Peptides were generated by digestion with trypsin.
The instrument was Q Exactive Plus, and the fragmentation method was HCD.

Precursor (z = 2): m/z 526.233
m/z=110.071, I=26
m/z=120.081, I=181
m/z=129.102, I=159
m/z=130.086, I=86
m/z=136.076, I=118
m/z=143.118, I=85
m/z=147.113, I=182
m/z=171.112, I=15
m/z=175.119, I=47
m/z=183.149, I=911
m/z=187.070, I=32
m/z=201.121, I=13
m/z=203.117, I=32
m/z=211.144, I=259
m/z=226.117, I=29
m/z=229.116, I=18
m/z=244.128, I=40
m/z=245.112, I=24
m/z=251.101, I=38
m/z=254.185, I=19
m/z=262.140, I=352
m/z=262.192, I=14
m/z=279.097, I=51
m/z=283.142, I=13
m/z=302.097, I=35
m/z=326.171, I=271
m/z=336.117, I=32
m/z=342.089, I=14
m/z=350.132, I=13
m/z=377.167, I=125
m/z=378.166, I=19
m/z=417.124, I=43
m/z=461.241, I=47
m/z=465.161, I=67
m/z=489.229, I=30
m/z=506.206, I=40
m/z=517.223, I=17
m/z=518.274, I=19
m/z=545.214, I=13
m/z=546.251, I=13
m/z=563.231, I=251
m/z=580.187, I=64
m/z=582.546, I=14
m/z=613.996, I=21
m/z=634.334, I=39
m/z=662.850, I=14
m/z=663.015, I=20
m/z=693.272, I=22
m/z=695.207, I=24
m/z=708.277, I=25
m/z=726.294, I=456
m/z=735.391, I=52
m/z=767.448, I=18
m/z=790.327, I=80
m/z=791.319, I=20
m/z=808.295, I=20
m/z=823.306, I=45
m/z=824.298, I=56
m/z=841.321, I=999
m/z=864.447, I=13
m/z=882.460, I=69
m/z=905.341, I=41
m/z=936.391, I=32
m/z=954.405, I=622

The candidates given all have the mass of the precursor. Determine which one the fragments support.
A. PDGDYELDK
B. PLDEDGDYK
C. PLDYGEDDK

C, PLDYGEDDK. Number of matched b and y ions: 5 for A, 7 for B and 12 for C.

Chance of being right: 0.99
Peaks accounted for: y1 147.113 | y2 262.140 | y3 377.167 | y4 506.206 | y5 563.231 | y6 726.294 | y7 841.321 | y8 954.405 | b2 211.144 | b3 326.171 | b5 546.251 | b7 790.327 | y1-H2O 129.102 | y1-NH3 130.086 | y2-H2O 244.128 | y2-NH3 245.112 | y6-H2O 708.277 | y7-H2O 823.306 | y7-NH3 824.298 | y8-H2O 936.391 | a2 183.149 | precursor-H2O^2+ 517.223 | int(GE) 187.070 | int(LD) 229.116 | int(DY-CO) 251.101 | int(DY) 279.097 | int(GED) 302.097 | int(DYG) 336.117 | int(YGE) 350.132 | int(GEDD) 417.124 | int(DYGE) 465.161 | imm. Y 136.076